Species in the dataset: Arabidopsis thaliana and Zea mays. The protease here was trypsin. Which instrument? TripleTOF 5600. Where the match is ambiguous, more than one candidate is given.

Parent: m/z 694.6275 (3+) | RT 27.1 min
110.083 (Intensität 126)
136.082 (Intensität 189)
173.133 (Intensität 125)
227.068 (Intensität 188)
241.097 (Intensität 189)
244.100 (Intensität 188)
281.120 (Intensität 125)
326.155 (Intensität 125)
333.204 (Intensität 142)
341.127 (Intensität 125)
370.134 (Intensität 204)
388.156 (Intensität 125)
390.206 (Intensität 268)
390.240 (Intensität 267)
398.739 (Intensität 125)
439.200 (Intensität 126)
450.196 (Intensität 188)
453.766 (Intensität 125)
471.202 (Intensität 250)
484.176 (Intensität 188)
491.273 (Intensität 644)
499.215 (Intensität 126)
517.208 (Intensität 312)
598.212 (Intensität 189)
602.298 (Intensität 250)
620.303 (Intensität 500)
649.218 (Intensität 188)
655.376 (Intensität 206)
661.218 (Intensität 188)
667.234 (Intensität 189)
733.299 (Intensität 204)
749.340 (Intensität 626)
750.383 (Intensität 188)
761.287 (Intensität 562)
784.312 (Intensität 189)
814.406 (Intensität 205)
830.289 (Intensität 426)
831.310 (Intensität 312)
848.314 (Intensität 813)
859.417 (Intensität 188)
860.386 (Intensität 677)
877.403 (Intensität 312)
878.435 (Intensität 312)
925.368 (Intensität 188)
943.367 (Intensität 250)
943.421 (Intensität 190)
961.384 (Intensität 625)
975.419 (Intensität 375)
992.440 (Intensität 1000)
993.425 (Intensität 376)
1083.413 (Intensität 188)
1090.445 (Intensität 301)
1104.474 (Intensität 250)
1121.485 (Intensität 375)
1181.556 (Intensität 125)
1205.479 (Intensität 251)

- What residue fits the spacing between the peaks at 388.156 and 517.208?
  Peak-to-peak difference 129.052; matches glutamate (E), residue mass 129.043.

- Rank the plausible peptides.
  YSHEDESLEDQEETGWK - firm

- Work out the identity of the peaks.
  244.10: internal DQ, 333.20: y2+, 388.16: b3+, 390.21: y3+, 439.20: y7++, 491.27: y4+, 499.22: b4-H2O+, 517.21: b4+, 602.30: y5-H2O+, 620.30: y5+, 749.34: y6+, 761.29: b6+, 830.29: b7-H2O+, 848.31: b7+, 859.42: y7-H2O+, 860.39: y7-NH3+, 877.40: y7+, 943.37: b8-H2O+, 961.38: b8+, 975.42: y8-NH3+, 992.44: y8+, 1090.45: b9+, 1104.47: y9-NH3+, 1121.49: y9+, 1205.48: b10+

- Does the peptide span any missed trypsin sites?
  Missed cleavages: none.

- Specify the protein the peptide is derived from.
  Transmembrane 9 superfamily member (TMN3, A0A3L6GCS1, Zea mays), residues 292 to 308 (not unique: other genes encoding it, 1).

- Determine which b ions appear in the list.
  b3, b4, b6, b7, b8, b9 and b10.

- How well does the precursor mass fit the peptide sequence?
  The calculated m/z comes out at 694.6239, for an error of +5.2 ppm.